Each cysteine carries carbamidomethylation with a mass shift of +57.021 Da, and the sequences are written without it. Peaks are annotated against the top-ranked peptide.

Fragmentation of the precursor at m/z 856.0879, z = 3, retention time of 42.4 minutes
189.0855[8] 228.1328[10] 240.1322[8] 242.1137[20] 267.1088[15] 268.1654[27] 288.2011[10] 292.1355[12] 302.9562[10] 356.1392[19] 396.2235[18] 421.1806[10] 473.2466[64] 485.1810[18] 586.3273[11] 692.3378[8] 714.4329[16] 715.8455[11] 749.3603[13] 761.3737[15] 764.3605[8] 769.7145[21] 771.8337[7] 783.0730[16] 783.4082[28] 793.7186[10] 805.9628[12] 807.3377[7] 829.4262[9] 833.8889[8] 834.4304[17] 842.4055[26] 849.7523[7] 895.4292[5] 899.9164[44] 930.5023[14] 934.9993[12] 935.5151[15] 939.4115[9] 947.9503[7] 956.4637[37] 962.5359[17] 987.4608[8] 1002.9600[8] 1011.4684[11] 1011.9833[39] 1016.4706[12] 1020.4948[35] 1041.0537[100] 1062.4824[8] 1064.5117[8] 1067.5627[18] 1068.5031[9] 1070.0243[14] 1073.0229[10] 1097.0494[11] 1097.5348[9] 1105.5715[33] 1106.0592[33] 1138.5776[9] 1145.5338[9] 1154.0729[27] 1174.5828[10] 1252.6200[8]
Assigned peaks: y5 = 473.2466, y6 = 586.3273, y7 = 714.4329, y9 = 930.5023, y10 = 1067.5627, y11 = 1138.5776, y12 = 1252.6200, y13++ = 692.3378, y14++ = 749.3603, y15++ = 842.4055, y16++ = 899.9164, y17++ = 956.4637, y18++ = 1020.4948, y19++ = 1070.0243, y21++ = 1154.0729, y21+++ = 769.7145, b2 = 189.0855, y15-NH3++ = 833.8889, y17-NH3++ = 947.9503, y18-H2O++ = 1011.4684, y18-NH3++ = 1011.9833, y20-NH3++ = 1097.0494, y21-NH3++ = 1145.5338, b3-H2O = 242.1137, int. VQ = 228.1328, int. APA = 240.1322, int. PAV = 268.1654, int. PAVQ = 396.2235
Putative peptide: STAPAVQIDWNMNAHTDKLPGSGR (confidence 99%)
Calculated mass: 2565.2394 Da; Matched intensity: 50%; Bond coverage: 16 of 23; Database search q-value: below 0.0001; Species: Frankia alni; Neutral mass: 2565.242 Da

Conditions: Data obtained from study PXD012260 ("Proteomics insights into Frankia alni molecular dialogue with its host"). Organism of origin: Frankia alni ACN14a. Recorded for this sample: strain: ACN14a. Proteolytic enzyme: trypsin. For these measurements the instrument was Q Exactive.